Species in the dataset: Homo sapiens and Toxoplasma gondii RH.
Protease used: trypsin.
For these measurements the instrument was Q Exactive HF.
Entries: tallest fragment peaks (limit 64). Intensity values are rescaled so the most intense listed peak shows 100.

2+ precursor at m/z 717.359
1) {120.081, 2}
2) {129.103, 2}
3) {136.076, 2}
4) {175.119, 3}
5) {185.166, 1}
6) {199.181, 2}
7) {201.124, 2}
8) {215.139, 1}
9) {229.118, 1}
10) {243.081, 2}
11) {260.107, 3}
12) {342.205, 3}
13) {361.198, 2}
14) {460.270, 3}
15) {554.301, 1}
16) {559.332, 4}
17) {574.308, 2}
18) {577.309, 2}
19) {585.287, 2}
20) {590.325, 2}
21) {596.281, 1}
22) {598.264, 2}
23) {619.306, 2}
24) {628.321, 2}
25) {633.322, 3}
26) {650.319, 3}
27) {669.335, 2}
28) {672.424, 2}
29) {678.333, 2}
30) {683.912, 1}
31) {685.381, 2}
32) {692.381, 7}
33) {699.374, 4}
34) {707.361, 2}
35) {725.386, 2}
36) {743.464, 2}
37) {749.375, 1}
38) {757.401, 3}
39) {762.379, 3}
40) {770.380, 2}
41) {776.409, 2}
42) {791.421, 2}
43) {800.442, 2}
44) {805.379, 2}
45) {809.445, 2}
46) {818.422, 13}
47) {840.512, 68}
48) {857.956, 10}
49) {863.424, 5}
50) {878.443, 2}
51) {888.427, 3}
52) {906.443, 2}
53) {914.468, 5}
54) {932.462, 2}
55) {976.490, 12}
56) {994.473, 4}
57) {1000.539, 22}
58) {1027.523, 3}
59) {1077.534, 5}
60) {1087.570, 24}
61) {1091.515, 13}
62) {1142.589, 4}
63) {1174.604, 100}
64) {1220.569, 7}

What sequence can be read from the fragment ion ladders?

For the precursor at m/z 717.359 in charge state 2+, the neutral mass is 1432.703 Da.

The y series is read from the C-terminus and starts from water plus a proton (19.018):
y1 175.119: +156.101 = R
y2 361.198: +186.079 = W
y3 460.270: +99.072 = V
y4 559.332: +99.062 = V
y5 672.424: +113.092 = L/I
y6 743.464: +71.040 = A
y7 840.512: +97.048 = P
y8 1000.539: +160.027 = C(+57.02)
y9 1087.570: +87.031 = S
y10 1174.604: +87.034 = S
The last y ion falls 259.11 short of MH+, which corresponds to a mass that would fit C(+57.02) + V, or M + Q

The steps fix (259.11 Da)SSC(cam)PALVVWR, where a mass stands for residues that they leave open. Any L could be I.

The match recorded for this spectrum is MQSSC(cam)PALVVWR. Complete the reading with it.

MQ accounts for the 259.11 gap (calc. 259.099).
Calculated mass 1432.696 Da; observed 1432.703 Da.

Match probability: 99%
Assignments:
175.119,y1
243.081,b2-NH3
260.107,b2
361.198,y2
460.270,y3
559.332,y4
672.424,y5
743.464,y6
840.512,y7
1000.539,y8
1087.570,y9
1174.604,y10